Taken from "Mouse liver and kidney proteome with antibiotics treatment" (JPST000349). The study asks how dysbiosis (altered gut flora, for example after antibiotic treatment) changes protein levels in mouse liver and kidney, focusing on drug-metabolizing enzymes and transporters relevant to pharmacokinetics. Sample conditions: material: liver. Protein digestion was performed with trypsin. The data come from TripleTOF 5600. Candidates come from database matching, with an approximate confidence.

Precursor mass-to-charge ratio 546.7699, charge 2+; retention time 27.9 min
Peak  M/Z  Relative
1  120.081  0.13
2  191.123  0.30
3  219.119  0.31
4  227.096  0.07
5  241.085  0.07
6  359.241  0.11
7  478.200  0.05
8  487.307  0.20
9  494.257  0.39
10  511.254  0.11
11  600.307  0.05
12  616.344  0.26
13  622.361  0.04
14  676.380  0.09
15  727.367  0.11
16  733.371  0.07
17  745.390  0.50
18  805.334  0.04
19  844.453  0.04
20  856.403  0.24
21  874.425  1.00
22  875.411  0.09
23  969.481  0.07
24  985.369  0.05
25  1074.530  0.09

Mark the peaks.
359.241	y_3
487.307	y_4
616.344	y_5
745.390	y_6
874.425	y_7
511.254	y_8^2+
805.334	b_7
727.367	y_6-H2O
856.403	y_7-H2O
120.081	immonium F

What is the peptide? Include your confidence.
* AFEEEQALR - 99%

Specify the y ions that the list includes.
y3, y4, y5, y6, y7 and y8.